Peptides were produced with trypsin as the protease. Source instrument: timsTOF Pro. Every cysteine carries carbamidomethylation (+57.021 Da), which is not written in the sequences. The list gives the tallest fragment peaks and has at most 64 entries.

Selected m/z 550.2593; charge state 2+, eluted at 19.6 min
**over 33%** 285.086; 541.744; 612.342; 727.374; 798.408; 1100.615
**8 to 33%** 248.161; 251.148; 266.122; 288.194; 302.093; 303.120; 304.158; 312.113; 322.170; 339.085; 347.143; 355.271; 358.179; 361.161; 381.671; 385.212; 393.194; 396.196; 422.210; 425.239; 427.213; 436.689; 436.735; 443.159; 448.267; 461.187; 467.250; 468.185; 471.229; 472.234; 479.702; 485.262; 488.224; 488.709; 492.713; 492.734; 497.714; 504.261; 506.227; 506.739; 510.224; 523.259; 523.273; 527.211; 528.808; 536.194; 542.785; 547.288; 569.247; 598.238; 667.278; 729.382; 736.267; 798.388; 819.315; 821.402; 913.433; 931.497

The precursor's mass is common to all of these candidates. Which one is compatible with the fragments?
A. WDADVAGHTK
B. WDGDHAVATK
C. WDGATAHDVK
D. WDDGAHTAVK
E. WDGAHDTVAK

A. Matching b and y ions: 6 for A, 3 for B, 2 for C, 2 for D and 2 for E.

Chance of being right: 99%
Ions assigned: y2 = 248.16, int. AGH = 266.12, y3 = 385.21, parent-NH3²⁺ = 541.74, b5-H2O = 569.25, y6 = 612.34, y7 = 727.37, y8 = 798.41, y9 = 913.43